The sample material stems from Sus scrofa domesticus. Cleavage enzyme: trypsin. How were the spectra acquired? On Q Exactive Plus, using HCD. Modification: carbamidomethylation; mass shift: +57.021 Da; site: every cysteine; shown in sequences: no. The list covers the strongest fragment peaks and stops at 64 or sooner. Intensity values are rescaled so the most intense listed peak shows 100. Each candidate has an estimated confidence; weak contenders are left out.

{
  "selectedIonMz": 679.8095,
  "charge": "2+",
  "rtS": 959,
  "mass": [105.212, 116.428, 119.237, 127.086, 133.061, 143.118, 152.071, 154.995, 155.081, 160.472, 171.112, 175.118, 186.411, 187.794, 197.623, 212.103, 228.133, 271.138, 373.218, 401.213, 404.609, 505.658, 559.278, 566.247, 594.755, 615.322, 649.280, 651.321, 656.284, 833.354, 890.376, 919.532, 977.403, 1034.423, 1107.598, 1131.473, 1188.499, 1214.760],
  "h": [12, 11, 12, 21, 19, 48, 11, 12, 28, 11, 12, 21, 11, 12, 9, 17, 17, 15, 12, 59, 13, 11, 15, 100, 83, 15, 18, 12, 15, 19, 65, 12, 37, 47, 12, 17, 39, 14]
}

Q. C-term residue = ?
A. It is arginine (R).

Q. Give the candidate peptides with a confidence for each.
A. AVGPGSGGGCGETPR
Chance of being right: 0.99

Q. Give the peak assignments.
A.
| m/z | ion |
|---|---|
| 175.118 | y1 +R |
| 373.218 | y3 +TP |
| 559.278 | y5 +GE |
| 833.354 | y8 +GGC |
| 890.376 | y9 +G |
| 977.403 | y10 +S |
| 1034.423 | y11 +G |
| 1131.473 | y12 +P |
| 566.247 | y12²⁺ |
| 1188.499 | y13 +G |
| 594.755 | y13²⁺ |
| 171.112 | b2 +AV |
| 228.133 | b3 +G |
| 143.118 | a2 |
| 127.086 | int GP-CO |
| 155.081 | int GP |
| 212.103 | int GPG |

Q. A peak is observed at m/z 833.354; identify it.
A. For m/z 833.354, the assignment is y8: the last 8 residues (GGCGETPR), charge 1+.

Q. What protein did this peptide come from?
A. Transmembrane protein 245 (A0A8D1X6N4), residues 55 to 69; it is shared, with other genes numbering 20.